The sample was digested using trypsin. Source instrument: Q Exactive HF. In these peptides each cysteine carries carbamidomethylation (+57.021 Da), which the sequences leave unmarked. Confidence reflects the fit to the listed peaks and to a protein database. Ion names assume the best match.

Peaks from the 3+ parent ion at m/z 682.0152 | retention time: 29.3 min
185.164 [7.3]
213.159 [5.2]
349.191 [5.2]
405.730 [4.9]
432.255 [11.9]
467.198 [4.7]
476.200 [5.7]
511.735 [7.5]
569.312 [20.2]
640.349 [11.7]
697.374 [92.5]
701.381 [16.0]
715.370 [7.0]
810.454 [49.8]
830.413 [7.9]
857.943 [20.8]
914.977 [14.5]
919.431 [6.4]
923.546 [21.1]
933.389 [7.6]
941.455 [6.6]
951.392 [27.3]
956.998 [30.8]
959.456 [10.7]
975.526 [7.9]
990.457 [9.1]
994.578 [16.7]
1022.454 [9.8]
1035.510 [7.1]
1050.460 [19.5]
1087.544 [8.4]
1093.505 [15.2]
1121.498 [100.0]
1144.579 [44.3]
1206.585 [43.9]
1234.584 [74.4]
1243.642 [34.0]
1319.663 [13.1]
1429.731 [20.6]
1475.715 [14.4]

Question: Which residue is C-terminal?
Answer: Arginine, written R.

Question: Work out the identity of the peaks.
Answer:
m/z 432.255: y4
m/z 569.312: y5
m/z 640.349: y6
m/z 697.374: y7
m/z 349.191: y7^2
m/z 810.454: y8
m/z 405.730: y8^2
m/z 923.546: y9
m/z 994.578: y10
m/z 956.998: y18^2
m/z 951.392: b8
m/z 476.200: b8^2
m/z 1050.460: b9
m/z 1121.498: b10
m/z 1234.584: b11
m/z 1475.715: b14
m/z 933.389: b8-H2O
m/z 467.198: b8-H2O^2
m/z 1093.505: a10
m/z 1206.585: a11

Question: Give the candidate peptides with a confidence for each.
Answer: MGFNDRETVALIGAHTVGR
Estimated confidence: firm

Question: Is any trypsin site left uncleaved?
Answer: 1 (after R6).

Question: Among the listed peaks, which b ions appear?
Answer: b8, b9, b10, b11 and b14.

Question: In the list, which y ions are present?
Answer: y4, y5, y6, y7, y8, y9, y10 and y18.